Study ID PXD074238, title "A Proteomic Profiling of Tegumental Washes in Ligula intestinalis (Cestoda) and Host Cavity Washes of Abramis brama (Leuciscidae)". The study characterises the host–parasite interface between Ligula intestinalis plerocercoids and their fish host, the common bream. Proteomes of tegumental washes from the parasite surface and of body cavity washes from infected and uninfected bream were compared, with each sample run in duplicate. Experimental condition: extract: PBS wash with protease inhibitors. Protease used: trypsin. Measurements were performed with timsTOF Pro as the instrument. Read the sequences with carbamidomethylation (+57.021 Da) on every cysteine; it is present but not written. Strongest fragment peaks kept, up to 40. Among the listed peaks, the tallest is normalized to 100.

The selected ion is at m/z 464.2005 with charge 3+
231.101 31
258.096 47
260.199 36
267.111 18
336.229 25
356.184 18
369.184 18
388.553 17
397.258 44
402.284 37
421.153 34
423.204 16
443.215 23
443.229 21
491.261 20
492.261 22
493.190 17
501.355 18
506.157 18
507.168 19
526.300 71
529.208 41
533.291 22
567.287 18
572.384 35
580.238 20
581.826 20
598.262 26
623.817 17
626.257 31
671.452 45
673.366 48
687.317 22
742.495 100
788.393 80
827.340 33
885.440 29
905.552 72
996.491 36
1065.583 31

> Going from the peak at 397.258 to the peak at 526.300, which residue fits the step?
The match is glutamate (E): gap 129.042, residue mass 129.043.

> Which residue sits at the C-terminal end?
Lysine, K.

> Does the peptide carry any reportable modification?
Negative.

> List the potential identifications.
SCEEPDFEHLK 0.99

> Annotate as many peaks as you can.
260.199: y(2), 397.258: y(3), 526.300: y(4), 673.366: y(5), 788.393: y(6), 885.440: y(7), 443.229: y(7)^2+, 506.157: b(4), 996.491: y(8)-H2O, 529.208: DFEH internal, 626.257: PDFEH internal

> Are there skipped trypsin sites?
Count: 0.

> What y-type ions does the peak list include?
y2, y3, y4, y5, y6 and y7.

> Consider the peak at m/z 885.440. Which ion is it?
m/z 885.440 is labelled y(7), which refers to the last 7 residues (PDFEHLK), charge 1+.

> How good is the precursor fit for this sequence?
Calculated m/z 464.2030 implies an error of -5.3 ppm.